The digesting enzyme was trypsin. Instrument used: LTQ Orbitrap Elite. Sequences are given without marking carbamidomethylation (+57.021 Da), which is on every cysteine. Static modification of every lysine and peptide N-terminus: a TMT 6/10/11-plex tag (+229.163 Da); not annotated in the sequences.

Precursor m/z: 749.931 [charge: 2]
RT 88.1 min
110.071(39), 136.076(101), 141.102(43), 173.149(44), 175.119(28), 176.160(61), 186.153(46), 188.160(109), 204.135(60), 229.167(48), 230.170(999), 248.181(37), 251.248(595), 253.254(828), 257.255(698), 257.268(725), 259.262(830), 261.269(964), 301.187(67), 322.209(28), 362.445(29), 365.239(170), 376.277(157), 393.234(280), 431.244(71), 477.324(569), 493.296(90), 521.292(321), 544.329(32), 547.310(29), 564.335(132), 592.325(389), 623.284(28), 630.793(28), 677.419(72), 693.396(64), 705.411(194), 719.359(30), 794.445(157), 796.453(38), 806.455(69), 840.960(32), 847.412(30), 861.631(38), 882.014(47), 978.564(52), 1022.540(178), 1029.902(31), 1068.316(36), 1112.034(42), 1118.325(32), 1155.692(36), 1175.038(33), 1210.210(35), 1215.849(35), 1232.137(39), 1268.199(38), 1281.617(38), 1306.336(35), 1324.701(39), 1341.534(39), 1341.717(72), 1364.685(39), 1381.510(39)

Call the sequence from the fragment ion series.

The precursor sits at m/z 749.931 with charge 2+, so the neutral mass is 1497.847 Da.

Here is the y series, read from the C-terminus and starting from water plus a proton (19.018):
y1 376.277: +357.259 = K(+229.16)
y2 477.324: +101.047 = T
y4 693.396: +216.072 = tentatively D + T, or E + S, order unknown
y5 794.445: +101.049 = T
y7 978.564: +184.119 = tentatively A + L/I, order unknown
The whole peptide (MH+) lies 520.29 above the last y ion, matching tentatively Q + Y, after taking off the terminal +229.16, order unknown

From the N-terminus, the b series, with one proton (1.007) as its origin:
b1 393.234: +392.227 = Y with the terminal +229.16
b2 521.292: +128.058 = Q
b3 592.325: +71.033 = A
b4 705.411: +113.086 = L/I
b5 806.455: +101.044 = T
b7 1022.540: +216.085 = tentatively D + T, or E + S, order unknown
From the end of the b ladder to the whole peptide (MH+, less water): 458.30 = tentatively K(+229.16) + T, order unknown

Together the steps give YQALT[216.085 Da]TK, with each open stretch written as its mass. L stands for leucine or isoleucine, which have the same mass.

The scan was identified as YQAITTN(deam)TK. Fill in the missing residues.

216.085: TN(deam), 216.075 by calculation
Calculated mass 1497.844 Da; observed 1497.847 Da.

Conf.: 99%
What each peak is: [(136.076, "Y immonium"), (230.170, "whole tag"), (365.239, "a1"), (376.277, "y1"), (393.234, "b1"), (477.324, "y2"), (493.296, "a2"), (521.292, "b2"), (564.335, "a3"), (592.325, "b3"), (677.419, "a4"), (693.396, "y4"), (705.411, "b4"), (794.445, "y5"), (806.455, "b5"), (978.564, "y7"), (1022.540, "b7")]